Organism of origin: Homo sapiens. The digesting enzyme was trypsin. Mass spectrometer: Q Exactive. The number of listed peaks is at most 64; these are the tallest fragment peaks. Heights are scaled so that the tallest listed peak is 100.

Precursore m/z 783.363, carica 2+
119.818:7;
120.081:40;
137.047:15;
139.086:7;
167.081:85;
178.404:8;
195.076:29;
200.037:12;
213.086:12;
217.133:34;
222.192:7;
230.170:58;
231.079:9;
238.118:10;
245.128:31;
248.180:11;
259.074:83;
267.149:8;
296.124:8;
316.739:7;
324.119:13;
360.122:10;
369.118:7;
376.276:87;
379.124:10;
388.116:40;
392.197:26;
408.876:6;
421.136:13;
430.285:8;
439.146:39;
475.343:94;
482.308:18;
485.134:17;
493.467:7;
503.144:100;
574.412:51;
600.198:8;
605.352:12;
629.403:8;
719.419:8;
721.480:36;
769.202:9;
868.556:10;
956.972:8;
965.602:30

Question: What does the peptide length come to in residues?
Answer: Length: 10 residues.

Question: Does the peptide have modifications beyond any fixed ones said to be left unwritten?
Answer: Yes; acetylation on the N-terminus, phosphorylation on S1, oxidation on M2 and a TMT 6/10/11-plex tag on K10.

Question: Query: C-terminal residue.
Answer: Lysine, written K.

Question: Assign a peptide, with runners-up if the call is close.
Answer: [Acetyl]-S[Phospho]M[Oxidation]EDPFFVVK[TMT6plex]
Match probability: 0.99

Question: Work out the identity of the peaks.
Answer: 376.276 = y1 +K[TMT6plex] | 475.343 = y2 +V | 574.412 = y3 +V | 721.480 = y4 +F | 868.556 = y5 +F | 965.602 = y6 +P | 259.074 = b2-H3PO4 | 388.116 = b3-H3PO4 | 503.144 = b4-H3PO4 | 600.198 = b5-H3PO4 | 213.086 = DP internal | 217.133 = PF-CO internal | 245.128 = PF internal | 392.197 = PFF internal | 120.081 = imm(F) | 230.170 = whole tag

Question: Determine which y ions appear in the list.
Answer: y1, y2, y3, y4, y5 and y6.